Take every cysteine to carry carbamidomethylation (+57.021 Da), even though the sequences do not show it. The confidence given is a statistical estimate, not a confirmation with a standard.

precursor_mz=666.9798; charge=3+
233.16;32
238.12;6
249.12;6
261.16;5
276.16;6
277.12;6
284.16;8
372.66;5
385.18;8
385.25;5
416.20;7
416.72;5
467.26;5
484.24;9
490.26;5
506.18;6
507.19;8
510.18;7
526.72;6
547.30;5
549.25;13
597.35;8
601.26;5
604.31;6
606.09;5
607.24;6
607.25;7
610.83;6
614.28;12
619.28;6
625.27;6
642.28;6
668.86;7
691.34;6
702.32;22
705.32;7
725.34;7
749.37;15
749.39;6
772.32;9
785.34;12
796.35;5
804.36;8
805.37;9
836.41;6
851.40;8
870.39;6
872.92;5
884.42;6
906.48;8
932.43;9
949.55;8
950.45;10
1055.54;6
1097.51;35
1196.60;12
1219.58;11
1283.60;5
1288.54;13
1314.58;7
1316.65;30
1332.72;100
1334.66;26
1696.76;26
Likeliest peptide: IFENDPSVFTFSMHAEK (99%)
Mods: none
Formula: C91H131N21O28S
Share of listed intensity explained: 32%
Bond coverage: 10 of 16
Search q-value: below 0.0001
Protein's organism: Caulobacter vibrioides
Observed mass: 1997.918 Da
Residues the ladder does not order: I1-F2, N4-D5, T10-F11, S12-M13, H14-A15, E16-K17
Assignments:
- 1097.51: y9
- 233.16: a2
- 702.32: y6
- 549.25: y9^2+
- 785.34: b7-18
- 1196.60: y10
- 950.45: y8
- 932.43: y8-18
- 484.24: y4
- 805.37: y14^2+
- 284.16: internal PSV
- 416.20: y7-18^2+
- 619.28: b5
- 276.16: y2
- 884.42: b8-18
- 1283.60: y11
- 601.26: b5-18
- 261.16: b2
- 796.35: y14-18^2+

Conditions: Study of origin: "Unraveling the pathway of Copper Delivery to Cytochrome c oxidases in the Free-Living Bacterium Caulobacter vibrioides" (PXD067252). The sample was taken from Caulobacter vibrioides NA1000. The sample: strain: NA1000; material: whole cells. The proteins underwent trypsin digestion. MS instrument: timsTOF Pro.